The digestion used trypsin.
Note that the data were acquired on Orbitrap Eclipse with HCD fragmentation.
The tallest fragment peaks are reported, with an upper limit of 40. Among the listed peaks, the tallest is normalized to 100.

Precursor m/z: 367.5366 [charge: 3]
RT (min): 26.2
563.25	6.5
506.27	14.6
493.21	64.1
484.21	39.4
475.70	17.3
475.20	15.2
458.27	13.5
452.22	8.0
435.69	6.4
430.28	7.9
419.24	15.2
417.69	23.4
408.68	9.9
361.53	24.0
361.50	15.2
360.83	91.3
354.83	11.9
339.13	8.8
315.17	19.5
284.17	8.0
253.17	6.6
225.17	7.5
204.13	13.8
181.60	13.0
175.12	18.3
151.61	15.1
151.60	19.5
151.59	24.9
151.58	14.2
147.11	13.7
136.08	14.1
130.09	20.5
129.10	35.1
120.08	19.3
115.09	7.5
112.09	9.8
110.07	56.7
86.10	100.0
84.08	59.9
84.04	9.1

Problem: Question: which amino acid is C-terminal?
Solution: It is arginine (R).

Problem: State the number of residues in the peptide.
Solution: Its length is 9 residues.

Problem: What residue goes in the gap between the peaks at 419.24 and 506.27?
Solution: The peaks are 87.03 apart, matching serine (S) with residue mass 87.03.

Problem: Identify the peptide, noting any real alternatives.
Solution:
* RLSTHSPFR [99%]

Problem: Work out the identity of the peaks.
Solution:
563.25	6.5 none
506.27	14.6 y4+
493.21	64.1 none
484.21	39.4 none
475.70	17.3 none
475.20	15.2 none
458.27	13.5 b4+
452.22	8.0 none
435.69	6.4 none
430.28	7.9 a4+
419.24	15.2 y3+
417.69	23.4 none
408.68	9.9 none
361.53	24.0 precursor-H2O+++
361.50	15.2 none
360.83	91.3 none
354.83	11.9 none
339.13	8.8 none
315.17	19.5 none
284.17	8.0 none
253.17	6.6 b2-NH3+
225.17	7.5 none
204.13	13.8 none
181.60	13.0 none
175.12	18.3 y1+
151.61	15.1 none
151.60	19.5 none
151.59	24.9 none
151.58	14.2 none
147.11	13.7 none
136.08	14.1 none
130.09	20.5 none
129.10	35.1 none
120.08	19.3 F immonium
115.09	7.5 none
112.09	9.8 R-NH3 immonium
110.07	56.7 H immonium
86.10	100.0 L/I immonium
84.08	59.9 none
84.04	9.1 none

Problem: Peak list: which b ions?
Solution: b4.